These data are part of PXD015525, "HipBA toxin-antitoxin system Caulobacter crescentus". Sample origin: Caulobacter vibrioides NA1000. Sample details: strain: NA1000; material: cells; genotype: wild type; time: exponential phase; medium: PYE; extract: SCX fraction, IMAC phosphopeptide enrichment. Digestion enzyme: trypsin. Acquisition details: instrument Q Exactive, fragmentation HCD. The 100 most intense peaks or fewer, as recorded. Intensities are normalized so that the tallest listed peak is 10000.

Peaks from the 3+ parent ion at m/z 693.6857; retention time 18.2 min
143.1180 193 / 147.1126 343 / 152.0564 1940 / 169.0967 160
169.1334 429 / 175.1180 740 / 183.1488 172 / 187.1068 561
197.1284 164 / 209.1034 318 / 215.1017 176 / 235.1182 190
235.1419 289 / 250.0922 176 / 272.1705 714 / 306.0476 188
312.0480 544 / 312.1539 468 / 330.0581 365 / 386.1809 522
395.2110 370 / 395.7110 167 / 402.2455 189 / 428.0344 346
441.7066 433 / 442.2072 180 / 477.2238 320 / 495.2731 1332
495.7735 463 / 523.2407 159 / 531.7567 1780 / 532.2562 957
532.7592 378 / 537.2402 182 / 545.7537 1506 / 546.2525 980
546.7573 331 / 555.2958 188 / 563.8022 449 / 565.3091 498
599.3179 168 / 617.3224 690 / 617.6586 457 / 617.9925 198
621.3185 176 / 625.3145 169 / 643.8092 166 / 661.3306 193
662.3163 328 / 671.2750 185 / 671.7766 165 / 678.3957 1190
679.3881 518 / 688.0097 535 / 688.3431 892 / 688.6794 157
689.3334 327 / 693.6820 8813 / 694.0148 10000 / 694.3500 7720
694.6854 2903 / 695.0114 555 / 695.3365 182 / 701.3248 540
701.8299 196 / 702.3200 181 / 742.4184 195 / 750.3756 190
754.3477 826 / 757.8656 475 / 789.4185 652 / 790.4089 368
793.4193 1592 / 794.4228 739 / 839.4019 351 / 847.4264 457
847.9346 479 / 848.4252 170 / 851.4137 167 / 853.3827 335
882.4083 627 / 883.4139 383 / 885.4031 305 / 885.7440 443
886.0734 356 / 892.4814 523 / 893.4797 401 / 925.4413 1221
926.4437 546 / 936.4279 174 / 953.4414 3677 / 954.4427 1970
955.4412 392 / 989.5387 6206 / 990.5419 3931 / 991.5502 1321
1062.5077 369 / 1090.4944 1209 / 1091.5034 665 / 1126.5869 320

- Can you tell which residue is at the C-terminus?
  Residue: arginine (R).

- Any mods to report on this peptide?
  No.

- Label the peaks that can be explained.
  175.1180 is y1, 402.2455 is y4, 565.3091 is y5, 678.3957 is y6, 793.4193 is y7, 892.4814 is y8, 989.5387 is y9, 495.2731 is y9++, 1126.5869 is y10, 563.8022 is y10++, 599.3179 is y11++, 847.4264 is y16++, 617.3224 is y17+++, 386.1809 is b3, 625.3145 is b6, 754.3477 is b7, 882.4083 is b8, 441.7066 is b8++, 953.4414 is b9, 477.2238 is b9++, 1090.4944 is b10, 545.7537 is b10++, 643.8092 is b12++, 701.3248 is b13++, 757.8656 is b14++, 839.4019 is b15++, 555.2958 is y10-NH3++, 790.4089 is y15-NH3++, 537.2402 is b5-NH3, 936.4279 is b9-NH3, 925.4413 is a9, 1062.5077 is a10, 688.0097 is precursor-NH3+++, 693.6820 is precursor+++, 169.0967 is internal-PA, 169.1334 is internal-PV-CO, 187.1068 is internal-VD-CO, 197.1284 is internal-PV, 209.1034 is internal-AH, 215.1017 is internal-VD, 235.1182 is internal-HP, 312.1539 is internal-PVD, 442.2072 is b8++ M+1, 495.7735 is y9++ M+1, 546.2525 is b10++ M+1, 546.7573 is b10++ M+2, 617.6586 is y17+++ M+1, 617.9925 is y17+++ M+2, 688.3431 is precursor-NH3+++ M+1, 688.6794 is precursor-NH3+++ M+2, 694.0148 is precursor+++ M+1, 694.3500 is precursor+++ M+2, 694.6854 is precursor+++ M+3, 701.8299 is b13++ M+1, 794.4228 is y7 M+1, 847.9346 is y16++ M+1, 883.4139 is b8 M+1, 893.4797 is y8 M+1, 926.4437 is a9 M+1, 954.4427 is b9 M+1, 955.4412 is b9 M+2, 990.5419 is y9 M+1, 991.5502 is y9 M+2, 1091.5034 is b10 M+1

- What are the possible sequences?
  NDRPAAEQAHPVDLYVGAR (very high, 99%)